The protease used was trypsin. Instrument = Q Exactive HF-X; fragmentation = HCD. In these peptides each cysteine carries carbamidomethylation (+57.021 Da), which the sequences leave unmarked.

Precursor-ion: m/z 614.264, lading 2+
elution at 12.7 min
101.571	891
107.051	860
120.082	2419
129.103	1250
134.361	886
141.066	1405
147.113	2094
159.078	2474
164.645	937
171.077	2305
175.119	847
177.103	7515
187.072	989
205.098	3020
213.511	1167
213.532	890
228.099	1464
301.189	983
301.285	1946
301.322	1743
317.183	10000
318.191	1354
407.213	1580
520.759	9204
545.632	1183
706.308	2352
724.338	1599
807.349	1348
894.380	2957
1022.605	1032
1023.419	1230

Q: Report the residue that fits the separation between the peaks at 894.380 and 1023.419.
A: The gap comes to 129.039. The residue that fits is glutamate (E), residue mass 129.043.

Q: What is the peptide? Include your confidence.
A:
  GFESTESDNNK - confident

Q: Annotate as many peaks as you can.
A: 147.113 [y1], 706.308 [y6], 807.349 [y7], 894.380 [y8], 1023.419 [y9], 205.098 [b2], 129.103 [y1-H2O], 177.103 [a2], 120.082 [F immonium]

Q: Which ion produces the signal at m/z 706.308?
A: m/z 706.308 is identified as y6, representing the last 6 residues (ESDNNK), charge 1+.

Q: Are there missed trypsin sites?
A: The peptide contains none.